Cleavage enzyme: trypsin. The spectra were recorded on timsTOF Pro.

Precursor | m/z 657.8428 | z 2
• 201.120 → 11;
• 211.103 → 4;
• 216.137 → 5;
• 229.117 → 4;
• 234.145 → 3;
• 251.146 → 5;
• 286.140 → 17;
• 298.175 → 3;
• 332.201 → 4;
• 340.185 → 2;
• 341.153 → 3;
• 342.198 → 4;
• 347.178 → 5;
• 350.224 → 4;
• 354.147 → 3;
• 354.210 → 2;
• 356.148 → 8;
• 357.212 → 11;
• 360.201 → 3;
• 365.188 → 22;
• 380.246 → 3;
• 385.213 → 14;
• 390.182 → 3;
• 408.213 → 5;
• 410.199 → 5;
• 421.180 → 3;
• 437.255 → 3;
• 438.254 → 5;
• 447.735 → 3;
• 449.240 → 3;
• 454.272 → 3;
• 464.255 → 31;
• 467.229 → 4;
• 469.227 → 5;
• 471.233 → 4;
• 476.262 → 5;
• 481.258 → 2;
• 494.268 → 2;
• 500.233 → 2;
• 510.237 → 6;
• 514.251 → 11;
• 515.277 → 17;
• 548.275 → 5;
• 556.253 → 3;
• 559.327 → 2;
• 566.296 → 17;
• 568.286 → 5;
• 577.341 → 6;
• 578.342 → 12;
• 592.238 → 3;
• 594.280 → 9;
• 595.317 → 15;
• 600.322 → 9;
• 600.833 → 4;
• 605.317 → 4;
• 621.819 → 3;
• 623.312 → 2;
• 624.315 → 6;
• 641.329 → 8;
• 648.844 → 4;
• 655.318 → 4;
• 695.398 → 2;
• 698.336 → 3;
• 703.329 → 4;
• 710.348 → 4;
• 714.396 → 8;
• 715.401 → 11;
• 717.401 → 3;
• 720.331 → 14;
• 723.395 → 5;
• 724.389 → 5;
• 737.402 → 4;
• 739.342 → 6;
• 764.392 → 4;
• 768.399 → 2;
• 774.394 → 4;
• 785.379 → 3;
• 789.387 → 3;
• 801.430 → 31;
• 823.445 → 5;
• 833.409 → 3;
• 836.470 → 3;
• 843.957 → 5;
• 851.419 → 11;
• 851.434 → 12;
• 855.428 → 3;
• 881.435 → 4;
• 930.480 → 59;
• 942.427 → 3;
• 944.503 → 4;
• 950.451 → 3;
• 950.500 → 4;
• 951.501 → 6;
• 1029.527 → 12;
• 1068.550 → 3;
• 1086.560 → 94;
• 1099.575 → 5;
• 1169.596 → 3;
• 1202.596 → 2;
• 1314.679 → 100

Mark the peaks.
1314.679 [precursor+] | 1086.560 [y10+] | 930.480 [y8+] | 801.430 [y7+] | 464.255 [y4+] | 365.188 [y3+] | 515.277 [y9++] | 286.140 [b3+] | 720.331 [b7-H2O+] | 385.213 [b4+] | 1029.527 [y9+] | 357.212 [a4+] | 201.120 [a2+] | 514.251 [b5+] | 851.419 [b8+] | 600.322 [y11++] | 714.396 [y6+] | 577.341 [y5+] | 347.178 [y3-H2O+] | 216.137 [y2-H2O+] | 229.117 [b2+] | 467.229 [ESHL internal] | 648.844 [precursor-H2O++] | 950.500 [b9+] | 234.145 [y2+] | 833.409 [b8-H2O+] | 437.255 [SHLV internal] | 1068.550 [y10-H2O+] | 481.258 [HLVM internal] | 559.327 [y5-H2O+]

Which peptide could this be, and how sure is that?
DLGVESHLVMSK
Est. probability: 99%

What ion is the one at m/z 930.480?
Peak at m/z 930.480, assigned y8+: the last 8 residues (ESHLVMSK), charge 1+.